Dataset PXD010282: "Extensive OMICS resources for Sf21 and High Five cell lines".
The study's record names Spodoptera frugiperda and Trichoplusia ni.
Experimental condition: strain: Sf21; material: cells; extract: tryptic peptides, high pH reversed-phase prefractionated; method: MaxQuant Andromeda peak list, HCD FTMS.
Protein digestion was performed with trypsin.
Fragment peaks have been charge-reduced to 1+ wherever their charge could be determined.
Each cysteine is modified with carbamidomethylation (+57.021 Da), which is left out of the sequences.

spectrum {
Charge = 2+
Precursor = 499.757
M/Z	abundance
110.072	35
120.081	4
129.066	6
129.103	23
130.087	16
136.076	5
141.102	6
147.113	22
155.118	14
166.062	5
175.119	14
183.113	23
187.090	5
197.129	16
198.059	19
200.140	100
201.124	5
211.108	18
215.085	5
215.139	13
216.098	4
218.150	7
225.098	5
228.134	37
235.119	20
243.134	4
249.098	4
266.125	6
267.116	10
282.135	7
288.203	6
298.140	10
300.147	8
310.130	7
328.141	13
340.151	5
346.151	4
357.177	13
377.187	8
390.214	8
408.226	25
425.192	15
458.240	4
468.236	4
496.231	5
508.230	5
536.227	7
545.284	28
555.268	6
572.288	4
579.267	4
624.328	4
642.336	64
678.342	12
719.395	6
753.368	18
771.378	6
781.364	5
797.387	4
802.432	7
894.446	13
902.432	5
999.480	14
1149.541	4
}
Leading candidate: NLEPHW(kyn)AK, strong, 90%
Explained intensity: 64% | Bond coverage: 6 of 7 | Observed mass: 997.499 Da
What each peak is: 110.072 [immonium H]; 129.103 [y1-H2O]; 130.087 [y1-NH3]; 147.113 [y1]; 200.140 [a2]; 201.124 [y2-NH3]; 211.108 [b2-NH3]; 215.139 [int(LE-CO)]; 218.150 [y2]; 228.134 [b2]; 235.119 [int(PH)]; 243.134 [int(LE)]; 300.147 [int(HW(kyn)-CO)]; 328.141 [int(HW(kyn))]; 340.151 [b3-NH3]; 357.177 [b3]; 377.187 [y6-H2O++]; 390.214 [y3-H2O]; 408.226 [y3]; 425.192 [int(PHW(kyn))]; 496.231 [int(PHW(kyn)A)]; 545.284 [y4]; 642.336 [y5]; 753.368 [y6-H2O]; 771.378 [y6]; 781.364 [b6]